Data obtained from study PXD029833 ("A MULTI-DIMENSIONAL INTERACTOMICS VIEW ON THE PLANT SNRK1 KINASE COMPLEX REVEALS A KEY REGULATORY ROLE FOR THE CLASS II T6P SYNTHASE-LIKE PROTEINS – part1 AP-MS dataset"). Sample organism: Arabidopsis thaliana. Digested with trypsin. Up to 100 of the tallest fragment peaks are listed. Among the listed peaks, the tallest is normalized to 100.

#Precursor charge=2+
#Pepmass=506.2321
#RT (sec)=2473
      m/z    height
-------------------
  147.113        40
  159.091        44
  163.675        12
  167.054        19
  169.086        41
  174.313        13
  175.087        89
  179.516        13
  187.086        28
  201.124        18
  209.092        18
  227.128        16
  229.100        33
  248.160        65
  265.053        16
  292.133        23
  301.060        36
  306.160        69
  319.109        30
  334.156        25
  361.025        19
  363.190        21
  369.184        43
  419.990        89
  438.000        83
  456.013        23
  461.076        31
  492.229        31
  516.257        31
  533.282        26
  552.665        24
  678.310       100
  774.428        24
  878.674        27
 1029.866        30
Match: FWWEDTK (confidence 98%)
Modifications: none
Theoretical neutral mass: 1010.4498 Da
Mass error: -0.1 ppm
Explained intensity: 32%
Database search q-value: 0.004
Order not fixed by the main ion series: F1-W2
Annotation:
* 147.11 = y1
* 248.16 = y2
* 363.19 = y3
* 492.23 = y4
* 678.31 = y5
* 334.16 = b2
* 306.16 = a2
* 159.09 = immonium W